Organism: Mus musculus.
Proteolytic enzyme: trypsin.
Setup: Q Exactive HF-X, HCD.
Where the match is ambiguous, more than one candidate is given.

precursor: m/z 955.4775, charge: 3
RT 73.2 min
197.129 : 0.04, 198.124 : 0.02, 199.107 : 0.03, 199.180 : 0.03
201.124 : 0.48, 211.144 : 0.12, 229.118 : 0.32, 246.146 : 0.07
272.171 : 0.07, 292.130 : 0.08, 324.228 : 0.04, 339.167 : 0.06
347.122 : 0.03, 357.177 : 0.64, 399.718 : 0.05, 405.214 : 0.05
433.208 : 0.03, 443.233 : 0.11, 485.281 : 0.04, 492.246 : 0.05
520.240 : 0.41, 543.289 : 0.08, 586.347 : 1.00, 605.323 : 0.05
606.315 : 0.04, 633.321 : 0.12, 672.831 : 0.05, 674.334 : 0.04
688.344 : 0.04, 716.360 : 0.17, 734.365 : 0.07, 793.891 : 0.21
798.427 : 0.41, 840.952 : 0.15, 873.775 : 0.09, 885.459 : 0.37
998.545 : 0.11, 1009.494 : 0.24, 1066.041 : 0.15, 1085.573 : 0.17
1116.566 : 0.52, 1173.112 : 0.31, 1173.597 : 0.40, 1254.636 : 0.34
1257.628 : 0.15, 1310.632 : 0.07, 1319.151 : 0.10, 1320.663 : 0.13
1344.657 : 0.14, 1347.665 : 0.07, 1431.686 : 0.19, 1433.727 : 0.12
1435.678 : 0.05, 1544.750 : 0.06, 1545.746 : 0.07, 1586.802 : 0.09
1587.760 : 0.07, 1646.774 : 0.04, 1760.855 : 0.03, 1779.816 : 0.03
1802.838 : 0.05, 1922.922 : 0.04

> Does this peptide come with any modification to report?
Modifications to report: none.

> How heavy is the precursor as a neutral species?
Take the m/z, subtract 1.00728, multiply what remains by 3, and you get 2863.411 Da.

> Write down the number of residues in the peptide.
The peptide has 25 residues.

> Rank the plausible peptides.
DLQYITISKEELSSGDSLSPDPWKR (confidence 0.99)

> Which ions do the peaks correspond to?
201.12	a(2)
229.12	b(2)
292.13	int(QY)
339.17	b(3)-H2O
347.12	int(SSGD)
357.18	b(3)
399.72	y(6)^2
405.21	int(LQY)
443.23	y(7)^2
492.25	a(4)
520.24	b(4)
543.29	y(9)^2
586.35	y(4)
633.32	b(5)
672.83	y(12)^2
734.37	b(6)
798.43	y(6)
885.46	y(7)
998.55	y(8)
1009.49	y(18)^2
1066.04	y(19)^2
1085.57	y(9)
1116.57	y(20)^2
1173.11	y(21)^2
1254.64	y(22)^2
1257.63	y(11)
1320.66	b(11)
1344.66	y(12)
1431.69	y(13)
1802.84	y(16)